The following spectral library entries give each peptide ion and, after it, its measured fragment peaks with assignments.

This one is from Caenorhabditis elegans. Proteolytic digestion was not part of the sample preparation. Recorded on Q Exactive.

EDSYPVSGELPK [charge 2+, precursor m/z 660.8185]
826.457 <1.000> y8
1317.741 <0.658>
413.272 <0.379>
415.232 <0.351>
136.074 <0.280> Y immonium
129.101 <0.270> y1-H2O
213.158 <0.247>
282.179 <0.246>
316.166 <0.236>
300.191 <0.188>
147.075 <0.186>
201.121 <0.171>
246.142 <0.153>
514.304 <0.141>
314.094 <0.133> b3-H2O
314.206 <0.123>
284.195 <0.123>
395.261 <0.121>
332.106 <0.116> b3
385.280 <0.109>
298.211 <0.097>
494.329 <0.095>
228.133 <0.092>
185.163 <0.085>
401.219 <0.084>
312.225 <0.082>
171.112 <0.080>
630.336 <0.080> y6
512.340 <0.076>
326.241 <0.074>
227.174 <0.074>
120.080 <0.071>
444.268 <0.071>
199.179 <0.069>
245.075 <0.067> b2
244.164 <0.065> y2
270.179 <0.065>
449.165 <0.064>
199.142 <0.063>
185.127 <0.060>
169.132 <0.060>
583.302 <0.057> int(PVSGEL)
215.138 <0.056>
133.060 <0.055>
296.194 <0.055>
214.117 <0.053>
227.065 <0.051> b2-H2O
148.060 <0.048>
431.148 <0.047>
247.126 <0.045>
444.757 <0.043>
442.266 <0.035>
381.247 <0.034>
729.406 <0.034> y7
329.178 <0.034>
355.231 <0.034>
345.210 <0.032>
353.216 <0.031>
341.216 <0.031>
1076.551 <0.030> y10
989.521 <0.030> y9
383.263 <0.030>
217.081 <0.030> a2
399.257 <0.030>
Estimated confidence: 0.99